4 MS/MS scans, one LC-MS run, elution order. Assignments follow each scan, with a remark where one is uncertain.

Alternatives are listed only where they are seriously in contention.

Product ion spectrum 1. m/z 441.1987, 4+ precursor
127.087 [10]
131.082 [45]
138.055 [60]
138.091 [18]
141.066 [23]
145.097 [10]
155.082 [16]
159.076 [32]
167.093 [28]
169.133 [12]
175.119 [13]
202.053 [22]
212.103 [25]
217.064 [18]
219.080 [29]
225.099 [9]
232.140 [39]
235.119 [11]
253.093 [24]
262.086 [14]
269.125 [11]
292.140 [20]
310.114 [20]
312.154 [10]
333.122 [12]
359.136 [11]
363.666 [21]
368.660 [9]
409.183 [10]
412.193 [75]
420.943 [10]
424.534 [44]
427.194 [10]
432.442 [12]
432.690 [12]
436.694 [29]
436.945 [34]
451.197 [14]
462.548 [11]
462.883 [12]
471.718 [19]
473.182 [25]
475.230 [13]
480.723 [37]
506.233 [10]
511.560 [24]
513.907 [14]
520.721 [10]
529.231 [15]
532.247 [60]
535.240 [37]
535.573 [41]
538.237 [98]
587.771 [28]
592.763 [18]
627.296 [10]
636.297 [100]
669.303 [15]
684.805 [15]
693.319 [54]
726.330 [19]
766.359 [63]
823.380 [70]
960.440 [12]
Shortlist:
1) GTAM[+15.9949]NPVDHPH[+57.0215]GGGEGR (confidence 65%)
2) GTAM[+15.9949]NPVDHPHGGGE[+57.0215]GR (confidence 5%)
Measured neutral mass: 1760.766 Da
Annotated peaks for the first candidate:
ion	m/z
a2	131.082
b2-H2O	141.066
b2	159.076
y1	175.119
b3-H2O	212.103
AM[+15.9949] internal	219.080
DH-CO internal	225.099
y2	232.140
HP internal	235.119
DH internal	253.093
M[+15.9949]N internal	262.086
PH[+57.0215] internal	292.140
PVD internal	312.154
AM[+15.9949]N internal	333.122
b4-H2O	359.136
y7++	363.666
y8++	412.193
y12+++	424.534
b5-CH4SO	427.194
parent-H2O++++	436.694
parent-NH3++++	436.945
y13+++	462.548
y13+++ M+1	462.883
y9-H2O++	471.718
b5-H2O	473.182
y5	475.230
y9++	480.723
y14+++	511.560
y10-H2O++	529.231
y6	532.247
y15+++	535.240
y15+++ M+1	535.573
y10++	538.237
y11++	587.771
y12-H2O++	627.296
y12++	636.297
b7-H2O	669.303
y13-NH3++	684.805
y13++	693.319
y7	726.330
y8	823.380
y9	960.440

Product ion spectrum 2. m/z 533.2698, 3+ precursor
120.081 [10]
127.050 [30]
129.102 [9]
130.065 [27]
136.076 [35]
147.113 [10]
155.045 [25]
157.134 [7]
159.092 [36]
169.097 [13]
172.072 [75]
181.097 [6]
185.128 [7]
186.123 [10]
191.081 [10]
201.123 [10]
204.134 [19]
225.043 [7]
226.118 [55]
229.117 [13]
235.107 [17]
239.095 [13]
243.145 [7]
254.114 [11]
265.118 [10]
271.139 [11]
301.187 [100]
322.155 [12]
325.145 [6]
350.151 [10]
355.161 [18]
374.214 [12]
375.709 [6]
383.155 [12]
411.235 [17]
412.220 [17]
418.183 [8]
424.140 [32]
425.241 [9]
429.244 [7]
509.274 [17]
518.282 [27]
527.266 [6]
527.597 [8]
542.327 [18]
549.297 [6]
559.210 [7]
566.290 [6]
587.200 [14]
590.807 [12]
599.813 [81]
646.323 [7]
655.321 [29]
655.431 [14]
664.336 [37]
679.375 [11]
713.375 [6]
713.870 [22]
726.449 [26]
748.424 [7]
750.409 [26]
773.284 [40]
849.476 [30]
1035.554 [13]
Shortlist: unidentified
Measured neutral mass: 1596.788 Da

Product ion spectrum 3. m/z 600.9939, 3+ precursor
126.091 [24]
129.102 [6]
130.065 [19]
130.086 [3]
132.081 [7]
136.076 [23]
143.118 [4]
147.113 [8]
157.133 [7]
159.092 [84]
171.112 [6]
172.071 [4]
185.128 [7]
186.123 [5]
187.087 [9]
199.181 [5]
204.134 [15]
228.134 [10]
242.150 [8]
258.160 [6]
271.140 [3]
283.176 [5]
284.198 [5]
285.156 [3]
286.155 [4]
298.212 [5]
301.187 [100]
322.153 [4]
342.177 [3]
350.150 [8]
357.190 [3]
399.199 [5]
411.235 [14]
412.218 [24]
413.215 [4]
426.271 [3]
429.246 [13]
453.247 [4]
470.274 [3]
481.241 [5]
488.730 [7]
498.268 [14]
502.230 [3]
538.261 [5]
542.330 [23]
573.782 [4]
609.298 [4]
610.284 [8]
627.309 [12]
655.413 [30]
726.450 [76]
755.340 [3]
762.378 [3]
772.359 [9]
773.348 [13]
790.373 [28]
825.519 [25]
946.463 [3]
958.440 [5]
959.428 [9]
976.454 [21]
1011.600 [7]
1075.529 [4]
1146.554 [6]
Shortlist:
1) [+42.0106]-GKGNVEYWVALIQPGK (confidence 70%)
2) GK[+42.0106]GNVEYWVALIQPGK (confidence 10%)
Measured neutral mass: 1799.960 Da
Annotated peaks for the first candidate:
ion	m/z
y1-H2O	129.102
y1-NH3	130.086
imm. Y	136.076
VA-CO internal	143.118
y1	147.113
AL-CO internal	157.133
imm. W	159.092
VA internal	171.112
GN internal	172.071
AL internal	185.128
y2-H2O	186.123
y2	204.134
b2	228.134
IQ internal	242.150
WV-CO internal	258.160
GNV internal	271.140
y3-H2O	283.176
VAL internal	284.198
b3	285.156
WV internal	286.155
ALI internal	298.212
y3	301.187
YW-CO internal	322.153
YW internal	350.150
WVA internal	357.190
b4	399.199
y4-H2O	411.235
y4-NH3	412.218
ALIQ internal	426.271
y4	429.246
a5	470.274
b5-NH3	481.241
b8++	488.730
b5	498.268
b9++	538.261
y5	542.330
b10++	573.782
b6-H2O	609.298
b6-NH3	610.284
b6	627.309
y6	655.413
y7	726.450
a7	762.378
b7-H2O	772.359
b7-NH3	773.348
b7	790.373
y8	825.519
b8-H2O	958.440
b8-NH3	959.428
b8	976.454
y9	1011.600
b9	1075.529
b10	1146.554

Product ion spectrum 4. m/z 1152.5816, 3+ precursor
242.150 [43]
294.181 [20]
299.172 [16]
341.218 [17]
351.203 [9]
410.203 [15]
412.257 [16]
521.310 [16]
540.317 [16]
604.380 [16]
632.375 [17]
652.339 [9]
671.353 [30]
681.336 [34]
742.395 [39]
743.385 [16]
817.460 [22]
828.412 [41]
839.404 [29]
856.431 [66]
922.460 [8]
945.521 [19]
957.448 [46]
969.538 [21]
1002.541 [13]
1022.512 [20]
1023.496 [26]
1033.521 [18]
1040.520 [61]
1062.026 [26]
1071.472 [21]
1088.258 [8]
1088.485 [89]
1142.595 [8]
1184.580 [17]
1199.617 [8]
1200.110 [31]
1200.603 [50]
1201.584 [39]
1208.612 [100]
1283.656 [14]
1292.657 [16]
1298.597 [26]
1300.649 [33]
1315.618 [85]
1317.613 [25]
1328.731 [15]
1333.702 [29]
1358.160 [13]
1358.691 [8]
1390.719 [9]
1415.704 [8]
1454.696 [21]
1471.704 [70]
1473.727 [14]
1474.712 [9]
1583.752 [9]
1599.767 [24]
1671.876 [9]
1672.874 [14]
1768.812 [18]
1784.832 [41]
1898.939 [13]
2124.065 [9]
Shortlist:
1) LQVAAGMANPSPPVGPALGQQGVNIMEFC[+57.0215]K[+42.0106]AFN (confidence 90%)
Formula: C152H239N41O45S3
Error: +11.4 ppm
Share of listed intensity explained: 41%
Backbone bonds with an ion: 11 of 32
Measured neutral mass: 3454.723 Da
Residues the ladder does not order: L1-Q2, A5-G6, P10-S11, P12-V14, P16-L18, G19-N33
Annotated peaks:
ion	m/z
b2	242.150
PPV internal	294.181
QVA internal	299.172
b3	341.218
PPVG internal	351.203
b4	412.257
b6	540.317
b7	671.353
b8	742.395
b9-NH3	839.404
b9	856.431
b11-H2O	1022.512
b11-NH3	1023.496
b11	1040.520
y19++	1062.026
y22++	1208.612
y24++	1300.649
b14	1333.702
b15	1390.719
b18	1671.876
b18 M+1	1672.874
y15	1784.832
b23-NH3	2124.065

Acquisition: Conditions of this sample: method: data-dependent acquisition. Enzyme: trypsin. Precursor fragmentation: HCD.